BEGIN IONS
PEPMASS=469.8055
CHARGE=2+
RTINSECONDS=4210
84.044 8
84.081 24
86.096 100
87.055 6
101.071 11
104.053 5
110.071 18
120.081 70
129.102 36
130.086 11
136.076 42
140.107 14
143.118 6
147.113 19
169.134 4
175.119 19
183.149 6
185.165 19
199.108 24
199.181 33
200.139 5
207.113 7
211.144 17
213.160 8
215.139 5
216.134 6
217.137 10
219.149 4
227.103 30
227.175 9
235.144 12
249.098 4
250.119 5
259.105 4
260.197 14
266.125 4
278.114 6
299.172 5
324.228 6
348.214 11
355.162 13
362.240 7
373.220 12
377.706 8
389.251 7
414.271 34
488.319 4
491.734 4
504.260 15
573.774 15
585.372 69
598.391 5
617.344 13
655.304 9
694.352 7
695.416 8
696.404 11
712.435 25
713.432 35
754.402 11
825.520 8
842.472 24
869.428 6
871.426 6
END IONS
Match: LLNK[+56.0262]PGLK [tentative]; else ILNK[+56.0262]PGLK [tentative]
I/L variants: identical fragment masses.
Neutral mass: 937.596 Da
Annotation (best match):
147.113	y1 +K
260.197	y2 +L
414.271	y4 +PG
598.391	y5 +K[+56.0262]
712.435	y6 +N
825.520	y7 +L
227.175	b2 +LL
129.102	y1-H2O
130.086	y1-NH3
199.181	a2
84.081	K-NH3 immonium
86.096	L/I immonium
87.055	N immonium

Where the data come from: Organisms in this study: Escherichia coli and Homo sapiens. Protease used: trypsin. Spectra from Orbitrap Eclipse, fragmentation method HCD.